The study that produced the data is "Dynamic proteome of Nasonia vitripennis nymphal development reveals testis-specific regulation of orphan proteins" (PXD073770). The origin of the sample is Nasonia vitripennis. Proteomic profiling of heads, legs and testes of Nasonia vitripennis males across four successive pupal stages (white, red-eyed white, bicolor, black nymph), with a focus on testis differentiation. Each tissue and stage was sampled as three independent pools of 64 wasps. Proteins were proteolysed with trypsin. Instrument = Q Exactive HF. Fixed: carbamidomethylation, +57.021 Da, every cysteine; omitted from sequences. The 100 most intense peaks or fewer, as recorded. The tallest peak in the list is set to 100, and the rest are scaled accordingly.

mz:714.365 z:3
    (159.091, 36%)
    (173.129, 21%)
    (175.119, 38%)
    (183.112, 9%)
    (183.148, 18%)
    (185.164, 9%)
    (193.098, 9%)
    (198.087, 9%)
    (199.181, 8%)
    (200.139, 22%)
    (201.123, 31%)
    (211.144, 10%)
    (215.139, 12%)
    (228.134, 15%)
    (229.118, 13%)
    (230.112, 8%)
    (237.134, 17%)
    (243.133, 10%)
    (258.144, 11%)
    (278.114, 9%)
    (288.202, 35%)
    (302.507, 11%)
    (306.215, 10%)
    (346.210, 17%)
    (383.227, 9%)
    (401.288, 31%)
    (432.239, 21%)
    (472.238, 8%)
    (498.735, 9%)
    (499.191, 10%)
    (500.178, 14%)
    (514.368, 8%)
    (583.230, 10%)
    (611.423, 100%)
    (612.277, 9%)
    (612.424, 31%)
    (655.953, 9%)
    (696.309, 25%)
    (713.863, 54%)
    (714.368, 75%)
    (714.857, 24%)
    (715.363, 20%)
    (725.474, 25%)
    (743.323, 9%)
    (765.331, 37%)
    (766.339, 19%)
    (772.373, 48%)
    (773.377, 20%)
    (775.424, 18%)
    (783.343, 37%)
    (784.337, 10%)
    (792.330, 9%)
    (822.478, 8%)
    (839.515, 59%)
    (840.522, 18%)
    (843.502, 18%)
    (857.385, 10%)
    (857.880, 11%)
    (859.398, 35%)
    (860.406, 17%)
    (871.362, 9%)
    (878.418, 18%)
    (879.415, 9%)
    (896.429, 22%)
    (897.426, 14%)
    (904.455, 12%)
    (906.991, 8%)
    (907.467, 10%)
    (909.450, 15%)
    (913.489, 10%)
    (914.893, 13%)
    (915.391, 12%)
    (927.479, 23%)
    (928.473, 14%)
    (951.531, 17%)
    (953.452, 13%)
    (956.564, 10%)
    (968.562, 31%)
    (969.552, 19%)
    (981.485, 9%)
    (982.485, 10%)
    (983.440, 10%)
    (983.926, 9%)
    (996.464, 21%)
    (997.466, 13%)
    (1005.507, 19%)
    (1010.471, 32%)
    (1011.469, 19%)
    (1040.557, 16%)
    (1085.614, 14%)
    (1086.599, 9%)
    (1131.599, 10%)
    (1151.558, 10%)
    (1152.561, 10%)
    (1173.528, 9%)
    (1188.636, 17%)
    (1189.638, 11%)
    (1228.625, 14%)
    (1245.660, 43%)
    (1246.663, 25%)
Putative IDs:
* VHGECLSIGGYENNPIILR (0.99)
PTMs: only the fixed ones; Formula: C93H149N27O29S; Matched intensity: 54%; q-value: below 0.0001; Protein: Sarcosine dehydrogenase (A0A7M7H5V6); Location: 342-360; Organism: Nasonia vitripennis
Peaks accounted for: 611.423 y(5), 714.368 parent+++, 839.515 y(7), 1245.660 y(11), 175.119 y(1), 765.331 b(7)-H2O, 783.343 b(7), 288.202 y(2), 1010.471 b(10), 401.288 y(3), 612.424 y(5) 13C, 968.562 y(8), 201.123 internal LS, 1246.663 y(11) 13C, 696.309 b(6), 725.474 y(6), 896.429 b(8), 173.129 internal LS-CO, 766.339 b(7)-H2O 13C, 1011.469 b(10) 13C, 878.418 b(8)-H2O, 840.522 y(7) 13C, 183.148 internal PI-CO, 237.134 b(2), 1188.636 y(10), 951.531 y(8)-NH3, 228.134 internal IGG, 1228.625 y(11)-NH3, 897.426 b(8) 13C, 953.452 b(9), 1189.638 y(10) 13C, 258.144 internal SIG, 211.144 internal PI, 1131.599 y(9), 306.215 y(5)++, 583.230 b(5), 879.415 b(8)-H2O 13C, 1173.528 b(11), 183.112 internal LS-H2O, 278.114 internal GGY, 514.368 y(4), 822.478 y(7)-NH3